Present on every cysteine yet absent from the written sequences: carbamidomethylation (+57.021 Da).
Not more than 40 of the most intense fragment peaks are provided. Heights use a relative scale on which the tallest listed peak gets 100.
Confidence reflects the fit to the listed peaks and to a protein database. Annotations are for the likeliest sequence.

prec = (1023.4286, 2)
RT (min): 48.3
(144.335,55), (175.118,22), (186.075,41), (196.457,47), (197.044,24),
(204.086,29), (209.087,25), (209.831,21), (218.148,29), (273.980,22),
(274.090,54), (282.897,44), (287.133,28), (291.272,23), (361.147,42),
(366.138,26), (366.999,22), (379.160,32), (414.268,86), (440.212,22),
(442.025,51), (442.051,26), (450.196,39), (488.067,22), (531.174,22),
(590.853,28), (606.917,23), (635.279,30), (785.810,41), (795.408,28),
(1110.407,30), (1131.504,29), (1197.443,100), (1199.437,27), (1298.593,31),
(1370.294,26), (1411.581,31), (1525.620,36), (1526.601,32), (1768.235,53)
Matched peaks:
m/z 218.148: y2
m/z 287.133: SQA internal
m/z 361.147: b3-H2O
m/z 379.160: b3
m/z 450.196: b4
m/z 635.279: b6
m/z 1110.407: y9
m/z 1197.443: y10
m/z 1411.581: b13
m/z 1525.620: y13
Rank 1: YSQAANTISDMNDCEQAK (90%)
Monoisotopic mass: 2044.8466 Da
Precursor error: -1.9 ppm
Intensity explained: 28%
Bond coverage: 8 of 17
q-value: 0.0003
Protein match: Endoplasmic reticulum oxidoreductase 1 beta (ERO1B, A0A671VA84)
Protein positions: 138-155
Species: Sparus aurata
Observed mass: 2044.843 Da

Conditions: The specimen is from Sparus aurata. Sample details: material: skin mucus; treatment: hypoxia. The proteins had been digested by trypsin. Tandem mass spectra were obtained on Q Exactive.